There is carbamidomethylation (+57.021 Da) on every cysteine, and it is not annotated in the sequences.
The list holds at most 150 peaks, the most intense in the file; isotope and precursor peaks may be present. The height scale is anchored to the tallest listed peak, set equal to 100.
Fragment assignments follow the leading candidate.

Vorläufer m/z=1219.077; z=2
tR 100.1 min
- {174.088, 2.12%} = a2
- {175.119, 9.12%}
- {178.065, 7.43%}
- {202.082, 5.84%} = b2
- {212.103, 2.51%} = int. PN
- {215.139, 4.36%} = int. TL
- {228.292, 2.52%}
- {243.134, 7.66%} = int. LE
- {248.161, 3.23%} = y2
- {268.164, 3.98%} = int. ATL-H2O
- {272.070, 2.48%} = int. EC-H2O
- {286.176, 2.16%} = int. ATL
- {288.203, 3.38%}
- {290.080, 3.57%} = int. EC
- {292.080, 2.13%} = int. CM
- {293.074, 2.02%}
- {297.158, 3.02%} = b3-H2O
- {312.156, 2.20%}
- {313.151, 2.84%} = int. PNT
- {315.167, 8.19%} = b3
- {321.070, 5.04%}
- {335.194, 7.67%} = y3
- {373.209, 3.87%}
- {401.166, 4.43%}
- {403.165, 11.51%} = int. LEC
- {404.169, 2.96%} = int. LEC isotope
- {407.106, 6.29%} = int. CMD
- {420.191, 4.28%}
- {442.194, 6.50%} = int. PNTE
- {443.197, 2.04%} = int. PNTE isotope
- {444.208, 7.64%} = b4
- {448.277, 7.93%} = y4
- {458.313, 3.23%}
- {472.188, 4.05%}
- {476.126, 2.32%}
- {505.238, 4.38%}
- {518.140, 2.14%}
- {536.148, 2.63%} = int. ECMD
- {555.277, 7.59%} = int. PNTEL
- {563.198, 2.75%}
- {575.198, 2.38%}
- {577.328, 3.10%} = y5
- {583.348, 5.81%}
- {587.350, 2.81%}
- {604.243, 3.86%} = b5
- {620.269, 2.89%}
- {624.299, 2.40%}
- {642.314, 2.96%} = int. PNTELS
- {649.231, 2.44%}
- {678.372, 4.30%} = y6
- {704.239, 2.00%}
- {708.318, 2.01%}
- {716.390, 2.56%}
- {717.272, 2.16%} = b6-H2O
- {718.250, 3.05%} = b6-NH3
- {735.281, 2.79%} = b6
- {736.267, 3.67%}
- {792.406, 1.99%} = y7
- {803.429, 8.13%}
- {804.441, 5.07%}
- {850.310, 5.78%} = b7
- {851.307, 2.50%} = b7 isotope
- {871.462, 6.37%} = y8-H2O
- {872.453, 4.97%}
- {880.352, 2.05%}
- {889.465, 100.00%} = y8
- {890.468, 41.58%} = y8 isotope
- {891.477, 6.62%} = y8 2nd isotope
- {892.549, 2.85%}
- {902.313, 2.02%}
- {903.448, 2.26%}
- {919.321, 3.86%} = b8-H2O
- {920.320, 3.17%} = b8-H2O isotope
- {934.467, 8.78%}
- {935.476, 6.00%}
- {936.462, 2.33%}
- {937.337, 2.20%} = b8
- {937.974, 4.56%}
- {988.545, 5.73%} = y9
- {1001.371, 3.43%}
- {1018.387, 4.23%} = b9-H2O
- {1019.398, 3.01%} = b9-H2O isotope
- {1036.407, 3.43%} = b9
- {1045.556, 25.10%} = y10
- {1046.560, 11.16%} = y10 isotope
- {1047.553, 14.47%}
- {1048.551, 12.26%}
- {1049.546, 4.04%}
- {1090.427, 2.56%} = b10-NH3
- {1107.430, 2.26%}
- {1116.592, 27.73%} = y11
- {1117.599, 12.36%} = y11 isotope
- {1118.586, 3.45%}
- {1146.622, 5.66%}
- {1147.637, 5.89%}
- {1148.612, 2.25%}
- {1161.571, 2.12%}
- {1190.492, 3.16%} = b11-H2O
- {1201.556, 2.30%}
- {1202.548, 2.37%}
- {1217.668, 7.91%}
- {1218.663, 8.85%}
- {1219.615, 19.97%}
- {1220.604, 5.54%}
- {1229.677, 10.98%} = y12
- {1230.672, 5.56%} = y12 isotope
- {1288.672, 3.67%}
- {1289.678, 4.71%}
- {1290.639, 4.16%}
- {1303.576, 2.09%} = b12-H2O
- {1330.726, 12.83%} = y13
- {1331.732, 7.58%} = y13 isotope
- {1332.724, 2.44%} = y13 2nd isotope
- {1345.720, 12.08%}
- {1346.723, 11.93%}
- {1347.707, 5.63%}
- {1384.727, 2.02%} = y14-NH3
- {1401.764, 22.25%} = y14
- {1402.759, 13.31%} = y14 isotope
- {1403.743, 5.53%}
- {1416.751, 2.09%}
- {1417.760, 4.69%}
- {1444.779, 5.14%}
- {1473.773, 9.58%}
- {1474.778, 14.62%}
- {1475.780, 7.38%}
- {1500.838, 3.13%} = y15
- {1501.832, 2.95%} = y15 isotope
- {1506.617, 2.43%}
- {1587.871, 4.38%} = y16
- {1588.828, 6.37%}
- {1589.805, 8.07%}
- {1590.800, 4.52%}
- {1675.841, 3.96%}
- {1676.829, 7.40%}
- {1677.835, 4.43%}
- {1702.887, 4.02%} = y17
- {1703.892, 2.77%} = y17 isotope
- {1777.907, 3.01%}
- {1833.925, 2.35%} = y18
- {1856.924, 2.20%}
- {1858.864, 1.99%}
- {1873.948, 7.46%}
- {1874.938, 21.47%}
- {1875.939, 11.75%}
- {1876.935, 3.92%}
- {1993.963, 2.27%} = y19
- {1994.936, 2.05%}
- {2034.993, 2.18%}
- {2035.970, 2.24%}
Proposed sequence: NSLECMDSVATLAGVPNTELSTK (strong, 90%)
Formula: C100H169N27O39S2 | Matched intensity: 54% | Backbone bonds with an ion: 20 of 22 | Protein's organism: Bombyx mori | Observed mass: 2436.139 Da | Order taken from the database: N1-S2, T22-K23

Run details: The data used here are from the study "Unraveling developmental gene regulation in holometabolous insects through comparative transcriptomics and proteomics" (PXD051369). The sample was prepared from Bombyx mori. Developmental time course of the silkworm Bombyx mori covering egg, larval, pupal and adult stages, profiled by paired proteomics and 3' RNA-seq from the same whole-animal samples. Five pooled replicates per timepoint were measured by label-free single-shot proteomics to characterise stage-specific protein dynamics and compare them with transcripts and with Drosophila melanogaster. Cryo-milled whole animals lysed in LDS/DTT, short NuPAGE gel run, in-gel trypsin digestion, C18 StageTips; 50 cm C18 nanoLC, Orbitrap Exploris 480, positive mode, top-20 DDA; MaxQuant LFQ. Conditions of this sample: material: whole animal; time: egg, freshly laid (white); stage: egg. Digestion: trypsin. Instrument: Orbitrap Exploris 480, HCD.